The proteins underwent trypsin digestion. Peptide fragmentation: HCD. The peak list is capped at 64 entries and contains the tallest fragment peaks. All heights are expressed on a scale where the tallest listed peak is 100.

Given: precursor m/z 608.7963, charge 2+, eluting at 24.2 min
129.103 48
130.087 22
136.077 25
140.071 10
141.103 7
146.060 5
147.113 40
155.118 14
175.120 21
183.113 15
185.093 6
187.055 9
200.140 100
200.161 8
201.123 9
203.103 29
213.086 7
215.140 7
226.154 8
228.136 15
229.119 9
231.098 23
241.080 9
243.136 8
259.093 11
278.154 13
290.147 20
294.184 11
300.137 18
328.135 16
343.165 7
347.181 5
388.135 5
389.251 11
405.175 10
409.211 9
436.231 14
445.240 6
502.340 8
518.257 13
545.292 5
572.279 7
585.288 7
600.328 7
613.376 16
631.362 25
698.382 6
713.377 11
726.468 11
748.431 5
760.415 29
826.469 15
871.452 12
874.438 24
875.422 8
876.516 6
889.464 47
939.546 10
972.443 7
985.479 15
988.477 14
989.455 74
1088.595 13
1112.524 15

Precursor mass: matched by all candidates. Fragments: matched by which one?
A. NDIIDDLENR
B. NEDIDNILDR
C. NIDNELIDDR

It is C, NIDNELIDDR.

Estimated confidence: 0.99
Matched peaks: {"175.120": "y1", "290.147": "y2", "405.175": "y3", "518.257": "y4", "874.438": "y7", "989.455": "y8", "228.136": "b2", "343.165": "b3", "972.443": "y8-17", "200.140": "a2"}